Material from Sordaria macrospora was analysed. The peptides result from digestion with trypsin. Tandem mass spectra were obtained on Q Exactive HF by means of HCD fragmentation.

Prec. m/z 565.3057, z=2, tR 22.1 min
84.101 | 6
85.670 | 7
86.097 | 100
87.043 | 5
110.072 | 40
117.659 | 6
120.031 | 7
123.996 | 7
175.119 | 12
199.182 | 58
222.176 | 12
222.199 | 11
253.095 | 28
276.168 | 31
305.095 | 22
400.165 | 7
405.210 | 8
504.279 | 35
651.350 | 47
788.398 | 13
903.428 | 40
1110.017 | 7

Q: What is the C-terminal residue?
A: It is arginine (R).

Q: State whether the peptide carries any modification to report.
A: No, there is none to report.

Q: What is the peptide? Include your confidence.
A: LIDHFVETR (0.99)

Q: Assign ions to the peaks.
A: immonium L/I 86.097, a2 199.182, y5 651.350, immonium H 110.072, y7 903.428, y4 504.279, y2 276.168, internal-DH 253.095, y6 788.398, y1 175.119, y3 405.210, internal-DHF 400.165

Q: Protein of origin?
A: 3-hydroxyisobutyryl-CoA hydrolase (SMACR_02624, A0A8S9A3M2), residues 469 to 477.

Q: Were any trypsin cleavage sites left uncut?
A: Missed cleavages: none.

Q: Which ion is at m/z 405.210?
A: The peak at m/z 405.210 is assigned to y3, which represents the last 3 residues (ETR), charge 1+.